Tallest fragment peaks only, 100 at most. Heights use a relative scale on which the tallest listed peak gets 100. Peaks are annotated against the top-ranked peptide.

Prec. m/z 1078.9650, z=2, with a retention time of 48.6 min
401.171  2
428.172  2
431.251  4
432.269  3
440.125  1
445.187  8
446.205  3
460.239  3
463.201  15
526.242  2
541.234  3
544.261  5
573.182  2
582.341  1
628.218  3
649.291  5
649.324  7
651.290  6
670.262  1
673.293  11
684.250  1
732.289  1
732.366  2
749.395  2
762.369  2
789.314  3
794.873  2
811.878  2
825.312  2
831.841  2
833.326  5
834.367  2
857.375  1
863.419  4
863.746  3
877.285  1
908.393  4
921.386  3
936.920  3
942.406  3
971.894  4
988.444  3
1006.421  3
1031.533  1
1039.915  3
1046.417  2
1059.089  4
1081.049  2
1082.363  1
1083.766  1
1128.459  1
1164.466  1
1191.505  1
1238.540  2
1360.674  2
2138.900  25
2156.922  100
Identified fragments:
445.187 b4
463.201 y3
526.242 b5-H2O
544.261 b5
649.291 y4
673.293 b6
762.369 y5
833.326 b7
863.419 y6
971.894 y16^2
2156.922 prec
Possible sequences: {"TLDDVEC[+57.0215]SGTESTLWQC[+57.0215]R": "99%"}
PTMs: carbamidomethylation on C7 and carbamidomethylation on C17 | Chemical formula: C87H137N25O35S2 | Precursor error: +0.2 ppm | Share of listed intensity explained: 55% | Cleavages seen: 9 of 17 | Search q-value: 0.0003 | Species: Homo sapiens | Observed mass: 2155.915 Da | Residues the ladder does not order: T1-L2, S8-S12, Q16-R18

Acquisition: The sample was digested using trypsin.